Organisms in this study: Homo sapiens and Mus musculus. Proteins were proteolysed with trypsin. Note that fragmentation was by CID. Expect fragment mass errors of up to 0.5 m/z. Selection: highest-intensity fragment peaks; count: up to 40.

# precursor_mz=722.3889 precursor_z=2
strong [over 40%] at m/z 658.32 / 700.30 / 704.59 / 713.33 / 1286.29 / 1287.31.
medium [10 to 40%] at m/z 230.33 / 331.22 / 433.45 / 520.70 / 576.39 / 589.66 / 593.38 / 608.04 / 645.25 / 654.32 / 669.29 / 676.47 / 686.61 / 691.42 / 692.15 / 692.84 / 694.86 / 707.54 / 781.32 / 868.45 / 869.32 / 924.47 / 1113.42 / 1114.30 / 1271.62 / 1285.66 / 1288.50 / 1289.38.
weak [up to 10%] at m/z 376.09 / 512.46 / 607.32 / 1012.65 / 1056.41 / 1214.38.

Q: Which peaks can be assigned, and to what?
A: 376.09 = y1 | 433.45 = y2 | 607.32 = y4 | 781.32 = y6 | 868.45 = y7 | 1056.41 = y9 | 1113.42 = y10 | 331.22 = b1 | 576.39 = b4 | 924.47 = b8 | 676.47 = y5-H2O | 645.25 = b5-H2O | 713.33 = prec-H2O^2+ | 1114.30 = y10 M+1

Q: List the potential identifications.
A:
- [TMT6plex]-TGSTSSSSSGK[TMT6plex]	99%

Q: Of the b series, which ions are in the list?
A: b1, b4 and b8.

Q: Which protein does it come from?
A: Echinoderm microtubule-associated protein-like 1 (EML1, O00423, Homo sapiens), residues 158 to 168 (not unique: other genes encoding it, 1).

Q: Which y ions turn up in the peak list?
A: y1, y2, y4, y6, y7, y9 and y10.